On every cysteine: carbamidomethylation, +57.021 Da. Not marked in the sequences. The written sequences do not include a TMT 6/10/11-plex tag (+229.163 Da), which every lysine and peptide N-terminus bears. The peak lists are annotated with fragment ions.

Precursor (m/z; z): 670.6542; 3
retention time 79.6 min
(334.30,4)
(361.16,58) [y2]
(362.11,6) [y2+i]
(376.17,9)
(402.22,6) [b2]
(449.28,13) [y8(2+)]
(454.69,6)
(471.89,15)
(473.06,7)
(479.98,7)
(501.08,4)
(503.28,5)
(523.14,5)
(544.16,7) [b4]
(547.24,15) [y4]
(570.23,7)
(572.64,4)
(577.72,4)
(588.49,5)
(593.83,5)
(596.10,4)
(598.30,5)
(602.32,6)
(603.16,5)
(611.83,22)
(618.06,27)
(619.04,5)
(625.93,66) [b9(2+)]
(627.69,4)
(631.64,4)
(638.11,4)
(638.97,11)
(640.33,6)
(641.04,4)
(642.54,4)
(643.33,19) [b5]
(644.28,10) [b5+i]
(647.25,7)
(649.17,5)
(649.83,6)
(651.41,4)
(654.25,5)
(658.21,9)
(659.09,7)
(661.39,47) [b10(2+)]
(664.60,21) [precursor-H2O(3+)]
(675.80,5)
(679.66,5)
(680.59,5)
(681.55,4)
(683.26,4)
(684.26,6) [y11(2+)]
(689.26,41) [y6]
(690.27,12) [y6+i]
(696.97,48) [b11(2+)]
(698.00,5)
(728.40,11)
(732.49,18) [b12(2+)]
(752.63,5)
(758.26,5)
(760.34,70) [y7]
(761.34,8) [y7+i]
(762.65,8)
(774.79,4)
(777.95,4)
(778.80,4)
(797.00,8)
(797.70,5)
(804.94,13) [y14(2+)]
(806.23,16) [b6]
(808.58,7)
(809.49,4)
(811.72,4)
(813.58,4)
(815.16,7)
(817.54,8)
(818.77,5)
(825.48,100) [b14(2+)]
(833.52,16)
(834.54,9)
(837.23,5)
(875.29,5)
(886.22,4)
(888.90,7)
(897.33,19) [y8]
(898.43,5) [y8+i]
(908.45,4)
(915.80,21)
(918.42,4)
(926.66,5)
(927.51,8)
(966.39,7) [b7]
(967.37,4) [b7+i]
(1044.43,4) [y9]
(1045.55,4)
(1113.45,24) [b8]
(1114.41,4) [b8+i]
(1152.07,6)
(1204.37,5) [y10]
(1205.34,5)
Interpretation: GDAAVYCFHAAAGEWR [99%]
Molecular formula: C87[13C]4H129N24[15N]O25S
Precursor mass error: -0.4 ppm
Share of listed intensity explained: 59%
Bond coverage: 11 of 15
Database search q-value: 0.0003
Neutral mass: 2008.941 Da
Residues the ladder does not order: G1-D2, G13-E14, W15-R16

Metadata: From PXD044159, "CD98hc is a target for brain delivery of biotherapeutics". The sample material stems from Homo sapiens. Proteins were subjected to digestion with trypsin. The instrument was Orbitrap Fusion, and the fragmentation method was CID. MS2 resolution: low (0.5 m/z tolerance).